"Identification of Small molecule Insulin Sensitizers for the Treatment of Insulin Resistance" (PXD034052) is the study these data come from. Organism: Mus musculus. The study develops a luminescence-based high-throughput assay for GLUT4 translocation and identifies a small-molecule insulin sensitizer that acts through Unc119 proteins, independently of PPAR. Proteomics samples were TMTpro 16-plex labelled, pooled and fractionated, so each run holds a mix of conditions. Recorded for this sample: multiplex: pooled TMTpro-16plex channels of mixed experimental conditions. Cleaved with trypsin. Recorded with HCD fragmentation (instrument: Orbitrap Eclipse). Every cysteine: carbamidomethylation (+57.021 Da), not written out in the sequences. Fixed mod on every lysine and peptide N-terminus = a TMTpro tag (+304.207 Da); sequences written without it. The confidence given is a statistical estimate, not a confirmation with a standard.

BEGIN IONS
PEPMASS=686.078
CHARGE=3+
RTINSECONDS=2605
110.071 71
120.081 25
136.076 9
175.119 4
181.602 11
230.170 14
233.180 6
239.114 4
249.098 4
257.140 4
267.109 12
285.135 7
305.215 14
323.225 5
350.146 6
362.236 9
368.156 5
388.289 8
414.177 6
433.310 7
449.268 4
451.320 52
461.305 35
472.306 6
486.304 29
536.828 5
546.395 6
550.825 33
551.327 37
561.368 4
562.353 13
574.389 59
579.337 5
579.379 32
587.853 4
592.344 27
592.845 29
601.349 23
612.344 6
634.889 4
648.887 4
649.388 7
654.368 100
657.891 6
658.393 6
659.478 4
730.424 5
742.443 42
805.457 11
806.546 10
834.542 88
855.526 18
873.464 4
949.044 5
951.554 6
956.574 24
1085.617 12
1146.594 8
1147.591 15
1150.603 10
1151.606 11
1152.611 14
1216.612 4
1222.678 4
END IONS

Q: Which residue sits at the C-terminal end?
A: Lysine [K].

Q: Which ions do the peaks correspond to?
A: 451.32 -> y1 +K, 579.38 -> y2 +Q, 742.44 -> y3 +Y, 855.53 -> y4 +L, 956.57 -> y5 +T, 1085.62 -> y6 +E, 1222.68 -> y7 +H, 362.24 -> b1 +G, 461.31 -> b2 +V, 574.39 -> b3 +I, 834.54 -> b5 +LF, 486.30 -> b6²⁺ +H, 550.83 -> b7²⁺ +E, 601.35 -> b8²⁺ +T, 657.89 -> b9²⁺ +L, 561.37 -> y2-H2O, 562.35 -> y2-NH3, 592.34 -> b8-H2O²⁺, 648.89 -> b9-H2O²⁺, 730.42 -> b10-H2O²⁺, 433.31 -> a2, 546.40 -> a3, 806.55 -> a5, 239.11 -> internal HE-CO, 249.10 -> internal HE-H2O, 257.14 -> internal FH-CO, 267.11 -> internal HE, 285.14 -> internal FH, 350.15 -> internal HET-H2O, 368.16 -> internal HET, 414.18 -> internal FHE, 110.07 -> immonium H, 120.08 -> immonium F, 136.08 -> immonium Y, 305.22 -> whole tag, 551.33 -> b7²⁺+i, 592.85 -> b8-H2O²⁺+i, 658.39 -> b9²⁺+i

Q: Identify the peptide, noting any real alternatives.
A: GVILFHETLYQK
Match probability: 99%
Lower-ranked matches: none